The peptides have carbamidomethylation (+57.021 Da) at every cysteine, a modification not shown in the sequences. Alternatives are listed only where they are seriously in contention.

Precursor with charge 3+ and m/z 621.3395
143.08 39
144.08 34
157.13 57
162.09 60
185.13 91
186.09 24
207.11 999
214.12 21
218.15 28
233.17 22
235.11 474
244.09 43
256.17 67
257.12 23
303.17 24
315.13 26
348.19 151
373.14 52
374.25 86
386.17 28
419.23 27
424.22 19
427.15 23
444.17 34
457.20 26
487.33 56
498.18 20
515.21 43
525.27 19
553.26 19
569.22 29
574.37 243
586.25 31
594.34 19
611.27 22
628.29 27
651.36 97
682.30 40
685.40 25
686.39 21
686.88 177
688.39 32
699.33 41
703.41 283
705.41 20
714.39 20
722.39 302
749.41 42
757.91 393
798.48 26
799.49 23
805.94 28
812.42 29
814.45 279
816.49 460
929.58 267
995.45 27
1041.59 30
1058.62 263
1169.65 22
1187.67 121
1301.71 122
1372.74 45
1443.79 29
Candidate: SFLAAANEEILESIRAK
Conf.: 0.99
Modified residues: none
Calculated monoisotopic mass: 1860.9945 Da
Explained intensity: 90%
Cleavages seen: 14 of 16
Protein's organism: Homo sapiens
Order not fixed by the main ion series: S1-F2, A16-K17
Identified fragments: y2 = 218.15; y3 = 374.25; y4 = 487.33; y5 = 574.37; y6 = 703.41; y7 = 816.49; y8 = 929.58; y9 = 1058.62; y10 = 1187.67; y10++ = 594.34; y11 = 1301.71; y11++ = 651.36; y12 = 1372.74; y12++ = 686.88; y13 = 1443.79; y13++ = 722.39; y14++ = 757.91; y15++ = 814.45; b2 = 235.11; b3 = 348.19; b4 = 419.23; y6-H2O = 685.40; y6-NH3 = 686.39; y7-H2O = 798.48; y9-NH3 = 1041.59; y10-H2O = 1169.65; y14-NH3++ = 749.41; y15-NH3++ = 805.94; a2 = 207.11; AA internal = 143.08; LA-CO internal = 157.13; LA internal = 185.13; AN internal = 186.09; AAA internal = 214.12; NE internal = 244.09; LAA internal = 256.17; AAN internal = 257.12; ANE internal = 315.13; NEE internal = 373.14; AANE internal = 386.17; ANEE internal = 444.17

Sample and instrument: The sample material stems from Homo sapiens. Recorded for this sample: strain: U2OS; treatment: untreated; time: 0 h; extract: His10-SUMO-2 conjugate purification (denaturing). The sample was digested using trypsin. Fragmentation by HCD.